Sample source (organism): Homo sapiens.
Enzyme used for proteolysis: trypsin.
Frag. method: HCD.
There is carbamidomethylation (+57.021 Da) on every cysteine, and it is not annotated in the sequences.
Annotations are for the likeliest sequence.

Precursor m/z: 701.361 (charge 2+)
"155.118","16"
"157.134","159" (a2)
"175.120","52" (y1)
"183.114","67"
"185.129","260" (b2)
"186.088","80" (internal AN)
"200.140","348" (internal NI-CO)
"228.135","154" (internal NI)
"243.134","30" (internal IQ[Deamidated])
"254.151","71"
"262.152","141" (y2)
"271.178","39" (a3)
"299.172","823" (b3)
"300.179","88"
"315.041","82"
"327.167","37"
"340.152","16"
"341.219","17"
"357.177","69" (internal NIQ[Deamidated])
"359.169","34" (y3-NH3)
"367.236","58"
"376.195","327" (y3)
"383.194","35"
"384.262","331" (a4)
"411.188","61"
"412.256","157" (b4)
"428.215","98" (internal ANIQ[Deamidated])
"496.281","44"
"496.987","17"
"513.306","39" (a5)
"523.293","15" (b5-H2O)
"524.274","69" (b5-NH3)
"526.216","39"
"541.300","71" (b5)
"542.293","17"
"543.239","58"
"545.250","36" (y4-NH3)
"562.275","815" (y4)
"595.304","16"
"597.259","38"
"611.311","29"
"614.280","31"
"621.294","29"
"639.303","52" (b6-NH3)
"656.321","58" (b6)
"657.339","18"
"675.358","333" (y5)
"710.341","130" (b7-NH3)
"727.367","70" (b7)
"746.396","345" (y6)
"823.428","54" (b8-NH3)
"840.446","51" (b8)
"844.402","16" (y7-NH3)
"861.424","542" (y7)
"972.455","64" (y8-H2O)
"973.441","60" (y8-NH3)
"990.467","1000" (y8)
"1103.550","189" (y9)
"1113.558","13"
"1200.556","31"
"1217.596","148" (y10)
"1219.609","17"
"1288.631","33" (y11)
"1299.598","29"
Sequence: IANIQ[Deamidated]DAIWNSR
Certainty: 99%
Next best: nothing close
Formula: C61H96N18O20; Monoisotopic mass: 1400.7048 Da; Matched intensity: 88%; Source protein: Toll-like receptor 5 (TLR5, O60602); Protein's organism: Homo sapiens